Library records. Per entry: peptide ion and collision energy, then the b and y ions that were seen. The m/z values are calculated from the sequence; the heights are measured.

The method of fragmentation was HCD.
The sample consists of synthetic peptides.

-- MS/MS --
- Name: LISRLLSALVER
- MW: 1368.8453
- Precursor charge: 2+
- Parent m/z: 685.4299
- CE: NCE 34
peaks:
175.119: 100 <y1>
227.175: 20 <b2>
304.162: 8 <y2>
314.207: 4 <b3>
392.258: 2 <b7^2>
403.230: 6 <y3>
427.777: 7 <b8^2>
470.309: 20 <b4>
484.319: 5 <b9^2>
516.314: 7 <y4>
528.830: 7 <y9^2>
572.346: 13 <y10^2>
583.393: 4 <b5>
587.351: 9 <y5>
628.888: 4 <y11^2>
674.383: 33 <y6>
696.477: 6 <b6>
783.509: 4 <b7>
787.467: 30 <y7>
854.546: 21 <b8>
900.551: 29 <y8>
967.630: 31 <b9>
1066.698: 16 <b10>
1195.741: 37 <b11>

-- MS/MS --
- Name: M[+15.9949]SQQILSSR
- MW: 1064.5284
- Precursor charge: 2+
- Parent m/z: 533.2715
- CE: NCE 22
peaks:
175.119: 7 <y1>
235.075: 31 <b2>
262.151: 22 <y2>
349.183: 100 <y3>
363.133: 31 <b3>
416.238: 8 <y7^2>
459.754: 1 <y8^2>
462.267: 96 <y4>
491.192: 31 <b4>
575.351: 51 <y5>
604.276: 46 <b5>
703.410: 57 <y6>
717.360: 33 <b6>
804.392: 6 <b7>
831.468: 46 <y7>
918.500: 18 <y8>

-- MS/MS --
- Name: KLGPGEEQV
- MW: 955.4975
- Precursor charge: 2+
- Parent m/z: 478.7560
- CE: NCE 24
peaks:
118.086: 41 <y1>
242.186: 26 <b2>
246.145: 15 <y2>
291.666: 2 <b6^2>
299.208: 16 <b3>
356.187: 14 <b7^2>
375.187: 6 <y3>
396.261: 3 <b4>
420.217: 49 <b8^2>
453.282: 6 <b5>
561.251: 2 <y5>
582.325: 48 <b6>
658.304: 12 <y6>
711.367: 77 <b7>
715.326: 25 <y7>
828.410: 1 <y8>
839.426: 100 <b8>

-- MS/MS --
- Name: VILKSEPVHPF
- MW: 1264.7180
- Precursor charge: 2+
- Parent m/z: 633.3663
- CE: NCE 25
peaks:
166.086: 1 <y1>
213.160: 26 <b2>
263.139: 100 <y2>
326.244: 9 <b3>
384.237: 1 <b7^2>
400.198: 9 <y3>
454.339: 3 <b4>
470.748: 14 <y8^2>
502.300: 31 <b9^2>
527.290: 40 <y9^2>
541.371: 3 <b5>
550.827: 3 <b10^2>
583.832: 10 <y10^2>
596.319: 15 <y5>
670.413: 9 <b6>
725.362: 4 <y6>
767.466: 1 <b7>
812.394: 29 <y7>
866.535: 12 <b8>
940.489: 14 <y8>
1003.594: 50 <b9>
1053.573: 14 <y9>

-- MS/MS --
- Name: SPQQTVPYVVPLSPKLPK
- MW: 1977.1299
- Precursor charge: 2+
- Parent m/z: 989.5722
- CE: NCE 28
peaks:
185.092: 1 <b2>
244.166: 6 <y2>
313.151: 1 <b3>
357.250: 1 <y3>
441.209: 12 <b4>
542.257: 12 <b5>
582.397: 8 <y5>
641.325: 31 <b6>
669.413: 4 <y12^2>
669.429: 4 <y6>
867.993: 2 <b16^2>
879.566: 25 <y8>
897.530: 2 <y16^2>
946.056: 2 <y17^2>
978.635: 9 <y9>
1000.510: 4 <b9>
1077.703: 4 <y10>
1099.578: 7 <b10>
1337.819: 100 <y12>
1436.888: 8 <y13>
1537.935: 5 <y14>

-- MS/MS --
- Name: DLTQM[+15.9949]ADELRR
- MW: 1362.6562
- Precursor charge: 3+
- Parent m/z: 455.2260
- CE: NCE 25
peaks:
175.119: 1 <y1>
222.656: 2 <y3^2>
229.118: 11 <b2>
287.177: 3 <y4^2>
330.166: 2 <b3>
331.220: 1 <y2>
344.690: 1 <y5^2>
380.209: 3 <y6^2>
444.304: 1 <y3>
453.727: 11 <y7^2>
458.225: 1 <b4>
517.756: 20 <y8^2>
568.280: 100 <y9^2>
624.822: 1 <y10^2>
759.411: 1 <y6>
906.446: 1 <y7>

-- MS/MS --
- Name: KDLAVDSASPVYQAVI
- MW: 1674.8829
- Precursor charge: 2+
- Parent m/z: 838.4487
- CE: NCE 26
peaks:
132.102: 3 <y1>
231.170: 18 <y2>
244.129: 3 <b2>
302.207: 5 <y3>
357.213: 4 <b3>
428.250: 9 <b4>
430.266: 5 <y4>
492.753: 7 <b10^2>
527.319: 24 <b5>
542.288: 10 <b11^2>
593.329: 4 <y5>
623.819: 21 <b12^2>
642.346: 11 <b6>
687.849: 46 <b13^2>
723.367: 100 <b14^2>
729.378: 5 <b7>
772.901: 8 <b15^2>
789.451: 8 <y7>
800.415: 14 <b8>
876.483: 2 <y8>
887.447: 27 <b9>
984.500: 2 <b10>
1083.568: 44 <b11>
1246.631: 15 <b12>
1374.690: 4 <b13>
1445.727: 3 <b14>

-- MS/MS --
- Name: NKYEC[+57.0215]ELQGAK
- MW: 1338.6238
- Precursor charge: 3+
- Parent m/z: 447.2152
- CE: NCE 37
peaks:
136.074: 92 <immonium Y>
147.113: 100 <y1>
218.150: 33 <y2>
243.145: 34 <b2>
268.129: 4 <b4^2>
275.171: 100 <y3>
403.230: 51 <y4>
406.208: 28 <b3>
516.314: 65 <y5>
535.251: 21 <b4>
613.298: 7 <y10^2>
645.357: 28 <y6>
695.282: 8 <b5>
805.387: 10 <y7>
824.324: 9 <b6>

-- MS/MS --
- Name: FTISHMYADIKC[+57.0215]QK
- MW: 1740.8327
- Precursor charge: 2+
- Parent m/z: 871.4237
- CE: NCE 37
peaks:
147.113: 34 <y1>
249.123: 44 <b2>
435.202: 100 <y3>
449.239: 14 <b4>
563.297: 55 <y4>
586.298: 29 <b5>
647.308: 13 <y10^2>
676.381: 44 <y5>
717.339: 36 <b6>
791.408: 12 <y6>
862.445: 45 <y7>
880.402: 16 <b7>
1025.508: 63 <y8>
1066.466: 42 <b9>
1156.549: 42 <y9>

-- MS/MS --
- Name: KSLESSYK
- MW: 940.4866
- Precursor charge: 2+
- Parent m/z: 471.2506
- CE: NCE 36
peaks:
147.113: 100 <y1>
310.176: 43 <y2>
397.208: 14 <y3>
484.240: 57 <y4>
613.283: 25 <y5>
726.367: 41 <y6>
795.388: 9 <b7>
813.399: 83 <y7>